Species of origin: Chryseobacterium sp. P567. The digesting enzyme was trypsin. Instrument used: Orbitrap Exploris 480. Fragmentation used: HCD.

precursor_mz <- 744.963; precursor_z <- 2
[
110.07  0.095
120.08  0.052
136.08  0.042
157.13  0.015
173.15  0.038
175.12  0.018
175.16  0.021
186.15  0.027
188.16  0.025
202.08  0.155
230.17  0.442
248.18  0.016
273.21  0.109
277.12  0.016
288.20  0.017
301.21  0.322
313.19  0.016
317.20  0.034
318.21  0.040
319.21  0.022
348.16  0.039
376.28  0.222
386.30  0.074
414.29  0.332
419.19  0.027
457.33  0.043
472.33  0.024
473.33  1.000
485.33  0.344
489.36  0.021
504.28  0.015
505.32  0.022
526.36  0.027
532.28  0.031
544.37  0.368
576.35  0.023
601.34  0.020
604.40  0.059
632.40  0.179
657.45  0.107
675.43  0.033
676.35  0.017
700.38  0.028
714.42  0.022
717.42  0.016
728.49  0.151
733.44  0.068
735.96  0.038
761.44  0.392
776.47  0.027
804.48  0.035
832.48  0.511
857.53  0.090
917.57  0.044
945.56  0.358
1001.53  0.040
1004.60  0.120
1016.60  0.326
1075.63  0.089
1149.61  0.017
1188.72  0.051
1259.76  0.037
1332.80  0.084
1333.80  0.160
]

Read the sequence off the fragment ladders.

Precursor record: m/z 744.963 | charge 2+ | neutral mass 1487.911 Da.

Series: y; read from: C-terminus; start: water plus a proton (19.018):
y1 376.28: +357.26 = K(+229.16)
y2 473.33: +97.05 = P
y3 544.37: +71.04 = A
y4 657.45: +113.08 = L/I
y5 728.49: +71.04 = A
y6 857.53: +129.04 = E
y7 1004.60: +147.07 = F
y8 1075.63: +71.03 = A
y9 1188.72: +113.09 = L/I
Mass difference, last y ion to MH+: 300.20 = A with the terminal +229.16

b-ion series, N-terminus onward, starting at 1.007 (a proton):
b1 301.21: +300.20 = A with the terminal +229.16
b2 414.29: +113.08 = L/I
b3 485.33: +71.04 = A
b4 632.40: +147.07 = F
b5 761.44: +129.04 = E
b6 832.48: +71.04 = A
b7 945.56: +113.08 = L/I
b8 1016.60: +71.04 = A
MH+ - H2O - last b ion: 454.31 = a mass that would fit K(+229.16) + P

We match the spectrum to [+229.1629]-ALAFEAIAPK[+229.1629], calculated mass 1487.912 Da. The masses do not tell L from I, so that choice is not read from the ladders.

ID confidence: 0.99
Identified fragments: 376.28 = y1; 473.33 = y2; 544.37 = y3; 657.45 = y4; 728.49 = y5; 857.53 = y6; 1004.60 = y7; 1075.63 = y8; 1188.72 = y9; 301.21 = b1; 414.29 = b2; 485.33 = b3; 632.40 = b4; 761.44 = b5; 832.48 = b6; 945.56 = b7; 1016.60 = b8; 526.36 = y3-H2O; 273.21 = a1; 386.30 = a2; 457.33 = a3; 604.40 = a4; 733.44 = a5; 804.48 = a6; 917.57 = a7; 735.96 = parent-H2O^2; 277.12 = internal-FE; 348.16 = internal-AFE; 419.19 = internal-AFEA; 120.08 = F immonium; 230.17 = intact tag